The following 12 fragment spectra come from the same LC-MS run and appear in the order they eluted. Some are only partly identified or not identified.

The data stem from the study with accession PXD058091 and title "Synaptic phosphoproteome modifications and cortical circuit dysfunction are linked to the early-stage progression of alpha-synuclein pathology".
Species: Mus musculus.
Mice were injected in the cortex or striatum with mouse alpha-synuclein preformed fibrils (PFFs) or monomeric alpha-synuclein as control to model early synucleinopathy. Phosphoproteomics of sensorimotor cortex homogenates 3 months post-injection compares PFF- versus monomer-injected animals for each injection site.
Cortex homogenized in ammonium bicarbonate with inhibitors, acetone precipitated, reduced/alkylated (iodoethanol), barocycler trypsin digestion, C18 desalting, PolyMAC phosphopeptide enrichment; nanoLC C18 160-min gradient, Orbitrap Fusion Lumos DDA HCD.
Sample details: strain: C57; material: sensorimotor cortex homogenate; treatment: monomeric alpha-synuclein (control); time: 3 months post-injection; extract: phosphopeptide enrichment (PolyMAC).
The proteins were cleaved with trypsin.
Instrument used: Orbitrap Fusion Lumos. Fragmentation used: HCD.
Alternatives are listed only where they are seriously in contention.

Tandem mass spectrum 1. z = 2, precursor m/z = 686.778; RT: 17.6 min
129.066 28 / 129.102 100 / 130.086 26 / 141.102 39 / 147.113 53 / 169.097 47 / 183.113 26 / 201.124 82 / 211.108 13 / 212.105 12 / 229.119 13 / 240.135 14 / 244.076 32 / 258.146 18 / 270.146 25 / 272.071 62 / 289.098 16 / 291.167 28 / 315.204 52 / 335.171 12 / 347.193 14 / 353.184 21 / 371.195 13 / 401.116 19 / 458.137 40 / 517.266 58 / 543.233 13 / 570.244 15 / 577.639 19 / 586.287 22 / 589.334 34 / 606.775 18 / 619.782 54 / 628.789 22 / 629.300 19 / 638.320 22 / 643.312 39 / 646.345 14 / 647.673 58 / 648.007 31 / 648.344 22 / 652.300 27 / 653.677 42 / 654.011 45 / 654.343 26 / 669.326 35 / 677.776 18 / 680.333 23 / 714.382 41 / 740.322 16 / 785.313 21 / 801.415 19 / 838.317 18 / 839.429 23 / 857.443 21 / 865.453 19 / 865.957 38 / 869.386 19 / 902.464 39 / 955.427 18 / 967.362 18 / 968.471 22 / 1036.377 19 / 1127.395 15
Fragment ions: 147.113 y1 +K, 291.167 y3 +GS, 517.266 y5 +PE, 785.313 y7 +TS(ph), 955.427 y9 +GI, 289.098 b2 +QC(cam), 129.102 y1-H2O, 130.086 y1-NH3, 586.287 y6-H3PO4, 857.443 y9-H3PO4, 272.071 b2-NH3, 401.116 b3-NH3, 458.137 b4-NH3, 570.244 b5-H2O, 677.776 precursor-H2O^2
Top candidate: QC(cam)EGITS(ph)PEGSK
Confidence in the match: 0.95
Elemental formula: C51H86N15O25PS
Calculated mass: 1371.5378 Da
Taxon: Mus musculus

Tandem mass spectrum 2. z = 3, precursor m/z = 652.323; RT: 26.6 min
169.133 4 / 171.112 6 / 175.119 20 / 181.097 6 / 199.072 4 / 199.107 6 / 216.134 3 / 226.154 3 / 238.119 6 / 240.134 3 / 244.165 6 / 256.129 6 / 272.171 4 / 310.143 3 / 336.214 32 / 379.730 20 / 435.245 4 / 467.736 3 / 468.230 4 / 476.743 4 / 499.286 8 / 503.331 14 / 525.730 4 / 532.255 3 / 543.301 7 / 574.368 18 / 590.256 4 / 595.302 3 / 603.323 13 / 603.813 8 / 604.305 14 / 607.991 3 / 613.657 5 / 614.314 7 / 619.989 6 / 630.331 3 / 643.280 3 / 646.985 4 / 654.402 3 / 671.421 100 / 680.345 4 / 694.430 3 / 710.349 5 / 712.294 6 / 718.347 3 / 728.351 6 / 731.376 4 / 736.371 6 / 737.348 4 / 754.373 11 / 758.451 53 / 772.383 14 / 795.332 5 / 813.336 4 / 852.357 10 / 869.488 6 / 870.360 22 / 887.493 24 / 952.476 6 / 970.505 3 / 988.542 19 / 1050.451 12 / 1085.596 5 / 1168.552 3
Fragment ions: 175.119 y1 +R, 503.331 y4 +SLK, 574.368 y5 +A, 671.421 y6 +P, 336.214 y6^2, 758.451 y7 +S, 379.730 y7^2, 887.493 y8 +E, 988.542 y9 +T, 1085.596 y10 +P, 543.301 y10^2, 216.134 b2 +KS, 712.294 b6, 813.336 b7 +T, 870.360 b8 +G, 869.488 y8-H2O, 435.245 y8-H2O^2, 199.107 b2-NH3, 499.286 b5-H3PO4, 614.314 b6-H3PO4, 795.332 b7-H2O, 772.383 b8-H3PO4, 852.357 b8-H2O, 1050.451 b10-H2O, 525.730 b10-H2O^2, 238.119 int TGP-H2O, 256.129 int TGP
Top candidate: KSTS(ph)IDTGPTESPASLKR
Confidence in the match: 0.60
Close rivals: KST(ph)SIDTGPTESPASLKR - 0.30
These differ only in where the modification sits.
Taxon: Mus musculus

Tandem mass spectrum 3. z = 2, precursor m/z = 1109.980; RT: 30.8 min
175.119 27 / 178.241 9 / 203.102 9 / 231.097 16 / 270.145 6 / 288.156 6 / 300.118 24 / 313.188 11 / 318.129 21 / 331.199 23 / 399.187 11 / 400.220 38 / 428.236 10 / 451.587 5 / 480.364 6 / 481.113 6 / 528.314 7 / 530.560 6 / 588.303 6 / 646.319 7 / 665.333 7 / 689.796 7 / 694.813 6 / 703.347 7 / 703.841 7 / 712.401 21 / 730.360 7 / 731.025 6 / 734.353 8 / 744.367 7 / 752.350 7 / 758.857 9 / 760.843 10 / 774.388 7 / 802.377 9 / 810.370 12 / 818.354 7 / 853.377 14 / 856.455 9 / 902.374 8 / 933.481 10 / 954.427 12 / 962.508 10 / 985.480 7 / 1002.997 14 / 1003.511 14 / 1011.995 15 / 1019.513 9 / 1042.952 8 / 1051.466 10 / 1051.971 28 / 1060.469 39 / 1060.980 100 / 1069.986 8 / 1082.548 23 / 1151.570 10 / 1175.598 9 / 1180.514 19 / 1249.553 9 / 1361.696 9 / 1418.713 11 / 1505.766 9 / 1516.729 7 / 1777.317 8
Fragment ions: 331.199 y3 +PSK, 810.370 y7, 954.427 y9 +GS, 1180.514 y11 +PE, 231.097 b2 +TE, 318.129 b3 +S, 313.188 y3-H2O, 400.220 y4-H3PO4, 528.314 y5-H3PO4, 712.401 y7-H3PO4, 856.455 y9-H3PO4, 985.480 y10-H3PO4, 1082.548 y11-H3PO4, 1249.553 y12-H3PO4, 758.857 y15-H3PO4^2, 802.377 y16-H3PO4^2, 300.118 b3-H2O, 399.187 b4-H2O, 203.102 a2, 1060.980 precursor-H3PO4^2, 270.145 int SVT-H2O, 288.156 int SVT
Top candidate: TESVTSGPLS(ph)PEGSPSKS(ph)PSK
Confidence in the match: 0.95
Elemental formula: C86H145N23O41P2
Calculated mass: 2217.9444 Da
Taxon: Mus musculus

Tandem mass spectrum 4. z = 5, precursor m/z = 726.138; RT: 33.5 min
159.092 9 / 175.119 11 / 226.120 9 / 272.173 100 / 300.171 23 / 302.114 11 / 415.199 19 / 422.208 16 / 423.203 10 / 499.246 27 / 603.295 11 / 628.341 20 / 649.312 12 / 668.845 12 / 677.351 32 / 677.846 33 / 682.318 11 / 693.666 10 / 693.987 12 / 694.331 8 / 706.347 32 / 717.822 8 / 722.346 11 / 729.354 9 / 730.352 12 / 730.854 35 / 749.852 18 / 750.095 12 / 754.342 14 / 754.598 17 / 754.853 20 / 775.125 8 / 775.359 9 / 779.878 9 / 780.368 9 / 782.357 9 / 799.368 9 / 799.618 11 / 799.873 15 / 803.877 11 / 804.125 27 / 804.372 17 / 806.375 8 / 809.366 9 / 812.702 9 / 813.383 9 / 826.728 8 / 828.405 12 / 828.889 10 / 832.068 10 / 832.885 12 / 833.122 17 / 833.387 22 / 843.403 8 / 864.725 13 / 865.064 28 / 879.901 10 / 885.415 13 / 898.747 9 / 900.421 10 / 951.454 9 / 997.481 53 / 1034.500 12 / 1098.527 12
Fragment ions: 175.119 y1 +R, 706.347 y8, 843.403 y9 +H, 422.208 y9^2, 900.421 y10 +G, 997.481 y11 +P, 499.246 y11^2, 1098.527 y12 +T, 682.318 y15^2 +GHA, 730.854 y16^2 +P, 300.171 b2 +IW, 415.199 b3 +D, 722.346 y16-NH3^2, 272.173 a2, 226.120 int PAG, 159.092 Imm-W
Top candidate: IWDPTPSHT(ph)PAGAATPGRGDTPGHATPGHGGATSSAR
Confidence in the match: 0.30
Close rivals: IWDPT(ph)PSHTPAGAATPGRGDTPGHATPGHGGATSSAR - 0.20; IWDPTPSHTPAGAAT(ph)PGRGDTPGHATPGHGGATSSAR - 0.15; IWDPTPSHTPAGAATPGRGDT(ph)PGHATPGHGGATSSAR - 0.15
These differ only in where the modification sits.

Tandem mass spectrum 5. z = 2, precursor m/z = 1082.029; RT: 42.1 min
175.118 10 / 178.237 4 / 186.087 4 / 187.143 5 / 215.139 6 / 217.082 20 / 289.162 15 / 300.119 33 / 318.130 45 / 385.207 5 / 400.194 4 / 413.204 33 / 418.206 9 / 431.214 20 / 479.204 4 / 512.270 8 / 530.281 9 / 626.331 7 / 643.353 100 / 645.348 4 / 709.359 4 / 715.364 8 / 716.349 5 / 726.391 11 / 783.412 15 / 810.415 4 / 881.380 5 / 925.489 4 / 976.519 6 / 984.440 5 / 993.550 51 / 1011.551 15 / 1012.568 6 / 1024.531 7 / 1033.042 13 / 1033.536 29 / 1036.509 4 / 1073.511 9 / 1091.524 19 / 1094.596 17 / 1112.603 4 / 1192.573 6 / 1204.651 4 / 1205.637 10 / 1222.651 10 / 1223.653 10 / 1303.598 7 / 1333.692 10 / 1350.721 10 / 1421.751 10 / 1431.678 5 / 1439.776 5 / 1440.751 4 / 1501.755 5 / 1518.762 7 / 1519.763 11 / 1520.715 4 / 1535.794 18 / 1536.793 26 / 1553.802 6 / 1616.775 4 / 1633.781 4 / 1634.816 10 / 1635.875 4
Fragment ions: 175.118 y1 +R, 289.162 y2 +N, 418.206 y3 +E, 643.353 y5 +PK, 881.380 y7 +GT(ph), 1091.524 y9 +PL, 1192.573 y10 +T, 1633.781 y14, 217.082 b2 +SE, 318.130 b3 +T, 431.214 b4 +L, 530.281 b5 +V, 715.364 b7 +NA, 1520.715 b14, 400.194 y3-H2O, 626.331 y5-NH3, 726.391 y6-H3PO4, 783.412 y7-H3PO4, 993.550 y9-H3PO4, 1094.596 y10-H3PO4, 1222.651 y11-H3PO4, 1303.598 y11-NH3, 1350.721 y12-H3PO4, 1431.678 y12-NH3, 1421.751 y13-H3PO4, 1535.794 y14-H3PO4, 300.119 b3-H2O, 413.204 b4-H2O, 512.270 b5-H2O, 1519.763 b15-H3PO4, 1033.042 precursor-H3PO4^2, 1073.511 precursor-NH3^2, 186.087 int NA, 187.143 int TL-CO, 215.139 int TL, 1033.536 precursor-H3PO4^2 13C, 1223.653 y11-H3PO4 13C, 1536.793 y14-H3PO4 13C
Top candidate: SETLVNAQQTPLGT(ph)PKENR
Confidence in the match: 0.99
Elemental formula: C87H148N27O35P
Calculated mass: 2162.0369 Da
Taxon: Mus musculus

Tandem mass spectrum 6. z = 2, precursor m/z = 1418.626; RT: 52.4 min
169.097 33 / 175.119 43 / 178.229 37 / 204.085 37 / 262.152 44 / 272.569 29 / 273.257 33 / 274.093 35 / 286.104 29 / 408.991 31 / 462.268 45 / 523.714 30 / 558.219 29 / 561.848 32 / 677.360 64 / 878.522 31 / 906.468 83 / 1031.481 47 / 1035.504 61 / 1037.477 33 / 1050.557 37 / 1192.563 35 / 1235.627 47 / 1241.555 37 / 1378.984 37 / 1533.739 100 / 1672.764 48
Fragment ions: 175.119 y1 +R, 262.152 y2 +S, 462.268 y4 +SL, 677.360 y6 +SQ, 906.468 y8 +TQ, 1035.504 y9 +E, 1235.627 y11 +SL, 1533.739 y14 +PSN, 286.104 b3-NH3, 558.219 b6-H2O
Top candidate: SQSSEGVSSLSSS(ph)PSNSLETQSQSLSR
Confidence in the match: 0.25
Close rivals: SQSS(ph)EGVSSLSSSPSNSLETQSQSLSR - 0.15; S(ph)QSSEGVSSLSSSPSNSLETQSQSLSR - 0.10; SQS(ph)SEGVSSLSSSPSNSLETQSQSLSR - 0.10
These differ only in where the modification sits.

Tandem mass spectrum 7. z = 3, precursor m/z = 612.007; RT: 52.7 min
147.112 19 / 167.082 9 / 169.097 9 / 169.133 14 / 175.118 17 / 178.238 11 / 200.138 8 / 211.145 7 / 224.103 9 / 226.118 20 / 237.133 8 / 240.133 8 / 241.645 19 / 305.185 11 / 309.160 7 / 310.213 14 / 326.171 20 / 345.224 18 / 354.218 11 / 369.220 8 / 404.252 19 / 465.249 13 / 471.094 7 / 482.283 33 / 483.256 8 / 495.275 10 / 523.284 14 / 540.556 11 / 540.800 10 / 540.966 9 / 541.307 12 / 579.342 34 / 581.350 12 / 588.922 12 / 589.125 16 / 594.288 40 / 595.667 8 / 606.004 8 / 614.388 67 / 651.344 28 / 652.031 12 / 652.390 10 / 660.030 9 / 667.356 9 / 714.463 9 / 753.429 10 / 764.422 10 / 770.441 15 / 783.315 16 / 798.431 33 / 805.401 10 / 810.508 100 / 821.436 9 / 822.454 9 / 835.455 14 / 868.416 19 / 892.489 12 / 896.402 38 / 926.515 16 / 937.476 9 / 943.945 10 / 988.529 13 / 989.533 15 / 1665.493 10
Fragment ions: 147.112 y1 +K, 305.185 y3 +GT, 404.252 y4 +V, 614.388 y6 +PI, 810.508 y8 +PV, 783.315 b6, 896.402 b7 +L, 798.431 b7-H3PO4, 926.515 b8-H3PO4, 835.455 b15-H2O^2, 868.416 a7, 579.342 precursor-H3PO4^3, 606.004 precursor-H2O^3, 310.213 int VPI
Top candidate: LRS(ph)VSC(cam)LKPVPIVGTK
Confidence in the match: 0.50
Close rivals: LRSVS(ph)C(cam)LKPVPIVGTK - 0.40
These differ only in where the modification sits.
Taxon: Mus musculus

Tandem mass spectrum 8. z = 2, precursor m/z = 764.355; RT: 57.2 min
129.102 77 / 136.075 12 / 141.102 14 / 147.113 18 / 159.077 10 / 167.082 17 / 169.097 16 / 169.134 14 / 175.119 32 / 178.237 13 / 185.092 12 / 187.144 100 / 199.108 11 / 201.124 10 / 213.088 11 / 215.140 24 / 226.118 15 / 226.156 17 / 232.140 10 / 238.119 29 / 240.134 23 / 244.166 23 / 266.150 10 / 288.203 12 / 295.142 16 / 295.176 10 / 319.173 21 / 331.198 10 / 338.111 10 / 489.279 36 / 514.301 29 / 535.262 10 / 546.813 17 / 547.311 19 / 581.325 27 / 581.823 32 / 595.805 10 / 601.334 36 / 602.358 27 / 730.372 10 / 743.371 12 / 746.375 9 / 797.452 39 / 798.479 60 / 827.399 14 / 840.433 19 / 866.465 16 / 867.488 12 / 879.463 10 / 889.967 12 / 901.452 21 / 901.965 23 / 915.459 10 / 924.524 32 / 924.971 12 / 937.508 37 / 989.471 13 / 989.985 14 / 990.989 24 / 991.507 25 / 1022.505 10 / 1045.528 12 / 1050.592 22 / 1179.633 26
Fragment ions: 175.119 y1 +R, 232.140 y2 +G, 319.173 y3 +S, 489.279 y5 +GI, 602.358 y6 +L, 798.479 y8 +PV, 1022.505 y10 +GS(ph), 595.805 y12^2 +PA, 338.111 b3 +LGS(ph), 924.524 y10-H3PO4, 546.813 y12-H3PO4^2, 240.134 b3-H3PO4, 226.118 int PAG, 547.311 y12-H3PO4^2 13C
Top candidate: LGS(ph)PAGS(ph)PVLGISGR
Confidence in the match: 0.99
Elemental formula: C59H104N18O25P2
Calculated mass: 1526.6895 Da
Taxon: Mus musculus

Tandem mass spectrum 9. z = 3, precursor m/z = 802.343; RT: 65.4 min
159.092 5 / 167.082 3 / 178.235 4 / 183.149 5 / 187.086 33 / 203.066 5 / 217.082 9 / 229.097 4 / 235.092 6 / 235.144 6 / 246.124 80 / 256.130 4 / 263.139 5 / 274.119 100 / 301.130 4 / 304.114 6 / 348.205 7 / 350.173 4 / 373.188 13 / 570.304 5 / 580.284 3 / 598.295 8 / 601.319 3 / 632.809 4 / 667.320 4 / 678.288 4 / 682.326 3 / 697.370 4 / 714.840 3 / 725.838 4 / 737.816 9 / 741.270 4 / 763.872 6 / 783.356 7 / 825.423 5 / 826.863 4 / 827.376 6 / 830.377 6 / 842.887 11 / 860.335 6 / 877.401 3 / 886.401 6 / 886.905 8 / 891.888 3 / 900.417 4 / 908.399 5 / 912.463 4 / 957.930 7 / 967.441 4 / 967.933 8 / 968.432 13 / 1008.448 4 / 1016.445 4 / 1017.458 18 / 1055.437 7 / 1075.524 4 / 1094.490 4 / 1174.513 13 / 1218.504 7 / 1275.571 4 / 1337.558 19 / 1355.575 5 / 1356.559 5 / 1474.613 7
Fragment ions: 235.092 y2 +DT, 274.119 b2 +SW, 373.188 b3 +V, 891.888 b15^2, 217.082 y2-H2O, 304.114 y3-H2O, 860.335 y9-H3PO4, 1016.445 y10-H3PO4, 1174.513 y12-H3PO4, 1337.558 y13-H3PO4, 1474.613 y14-H3PO4, 737.816 y14-H3PO4^2, 842.887 y16-H3PO4^2, 886.401 y17-H3PO4^2, 967.933 y18-H3PO4^2, 1017.458 y19-H3PO4^2, 763.872 b13-H2O^2, 900.417 b16-H3PO4^2, 1094.490 b20-H3PO4^2, 246.124 a2, 203.066 int SD, 235.144 int VY-CO, 263.139 int VY, 301.130 int HY, 348.205 int PLH, 350.173 int VYS, 598.295 int PLHYS, 159.092 Imm-W, 886.905 y17-H3PO4^2 13C, 968.432 y18-H3PO4^2 13C
Top candidate: SWVYSPLHYSARPAS(ph)DGESDT
Confidence in the match: 0.55
Close rivals: SWVYSPLHYS(ph)ARPASDGESDT - 0.40
These differ only in where the modification sits.
Taxon: Mus musculus

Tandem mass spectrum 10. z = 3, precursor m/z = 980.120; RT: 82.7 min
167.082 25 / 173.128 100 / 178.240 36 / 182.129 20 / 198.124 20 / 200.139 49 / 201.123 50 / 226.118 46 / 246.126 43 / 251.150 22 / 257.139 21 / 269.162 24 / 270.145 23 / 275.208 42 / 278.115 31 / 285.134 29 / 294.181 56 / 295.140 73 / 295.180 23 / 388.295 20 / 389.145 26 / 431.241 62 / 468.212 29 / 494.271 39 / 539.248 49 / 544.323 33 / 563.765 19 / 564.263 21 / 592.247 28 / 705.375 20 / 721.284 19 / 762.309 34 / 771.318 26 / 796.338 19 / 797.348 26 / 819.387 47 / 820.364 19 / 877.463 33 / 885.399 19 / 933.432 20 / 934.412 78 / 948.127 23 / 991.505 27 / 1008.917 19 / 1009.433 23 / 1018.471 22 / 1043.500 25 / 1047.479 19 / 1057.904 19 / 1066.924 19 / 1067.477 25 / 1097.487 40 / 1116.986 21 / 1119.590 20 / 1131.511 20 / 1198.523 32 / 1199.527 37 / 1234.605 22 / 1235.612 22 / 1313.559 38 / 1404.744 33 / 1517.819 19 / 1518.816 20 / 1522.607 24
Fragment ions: 275.208 y2 +KK, 388.295 y3 +I, 705.375 y6 +SDD, 877.463 y8 +AT, 991.505 y9 +N, 1119.590 y10 +K, 1234.605 y11 +D, 1404.744 y13 +GL, 1517.819 y14 +L, 1235.612 y22^2, 201.123 b2 +SL, 796.338 b14^2, 270.145 b3-H3PO4, 173.128 a2, 1518.816 y14 13C
Top candidate: SLS(ph)TSGES(ph)LYHVLGLDKNATSDDIKK
Confidence in the match: 0.20
Close rivals: SLS(ph)TS(ph)GESLYHVLGLDKNATSDDIKK - 0.20; SLS(ph)TSGESLY(ph)HVLGLDKNATSDDIKK - 0.10; SLS(ph)T(ph)SGESLYHVLGLDKNATSDDIKK - 0.10
These differ only in where the modification sits.

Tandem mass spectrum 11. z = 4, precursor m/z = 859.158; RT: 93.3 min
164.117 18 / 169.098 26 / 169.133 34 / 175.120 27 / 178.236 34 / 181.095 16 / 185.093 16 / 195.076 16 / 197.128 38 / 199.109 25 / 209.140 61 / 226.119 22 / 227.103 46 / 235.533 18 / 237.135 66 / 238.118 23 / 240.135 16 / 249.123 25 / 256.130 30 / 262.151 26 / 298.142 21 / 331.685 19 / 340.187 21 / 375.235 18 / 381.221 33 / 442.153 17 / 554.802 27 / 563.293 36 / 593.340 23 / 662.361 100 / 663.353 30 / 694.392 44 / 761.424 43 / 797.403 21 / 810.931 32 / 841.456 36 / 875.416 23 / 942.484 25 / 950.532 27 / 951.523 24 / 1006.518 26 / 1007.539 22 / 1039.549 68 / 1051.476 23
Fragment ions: 175.120 y1 +R, 262.151 y2 +S, 375.235 y3 +L, 593.340 y5 +FA, 694.392 y6 +T, 841.456 y7 +F, 1039.549 y9 +PT, 237.135 b2 +HV, 563.293 b6, 662.361 b7 +V, 331.685 b7^2, 761.424 b8 +V, 381.221 b8^2, 1006.518 b11 +SSA, 209.140 a2, 169.098 int PA, 169.133 int VP-CO, 181.095 int PT-H2O, 185.093 int PS, 197.128 int VP, 199.109 int PT, 238.118 int PAS-H2O, 249.123 int TF, 256.130 int PAS
Top candidate: HVPASAVVSSAMNSAPVLGTS(ph)PSS(ph)PTFTFALSR
Confidence in the match: 0.30
Close rivals: HVPASAVVSSAMNS(ph)APVLGTSPSS(ph)PTFTFALSR - 0.15; HVPASAVVSSAMNS(ph)APVLGTS(ph)PSSPTFTFALSR - 0.05; HVPASAVVSSAMNSAPVLGT(ph)SPSS(ph)PTFTFALSR - 0.05
These differ only in where the modification sits.

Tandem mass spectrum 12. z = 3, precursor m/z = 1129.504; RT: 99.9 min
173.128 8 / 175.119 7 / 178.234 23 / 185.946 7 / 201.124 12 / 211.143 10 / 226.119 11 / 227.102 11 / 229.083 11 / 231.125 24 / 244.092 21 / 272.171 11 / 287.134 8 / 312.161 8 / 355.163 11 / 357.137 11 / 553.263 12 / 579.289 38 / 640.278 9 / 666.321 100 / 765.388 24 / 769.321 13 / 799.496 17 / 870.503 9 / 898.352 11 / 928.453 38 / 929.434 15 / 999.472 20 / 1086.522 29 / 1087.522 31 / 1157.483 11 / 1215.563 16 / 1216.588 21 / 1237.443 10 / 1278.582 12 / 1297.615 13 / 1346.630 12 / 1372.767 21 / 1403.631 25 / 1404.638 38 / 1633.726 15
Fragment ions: 175.119 y1 +R, 579.289 y5, 666.321 y6 +S, 765.388 y7 +V, 928.453 y8 +Y, 1086.522 y10 +SA, 1215.563 y11 +E, 1403.631 y13 +GM, 640.278 b6-H3PO4, 769.321 b7-H3PO4, 1157.483 b11-H3PO4, 1237.443 b11-H2O, 173.128 int SL-CO, 201.124 int SL, 227.102 int PE, 287.134 int TQG, 355.163 int PEQ, 1087.522 y10 13C, 1404.638 y13 13C
Top candidate: AMT(ph)PEQEETASLLSSVTQGMESAYVSPSGYR
Confidence in the match: 0.85
Elemental formula: C139H221N36O56PS2
Calculated mass: 3385.4731 Da
Taxon: Mus musculus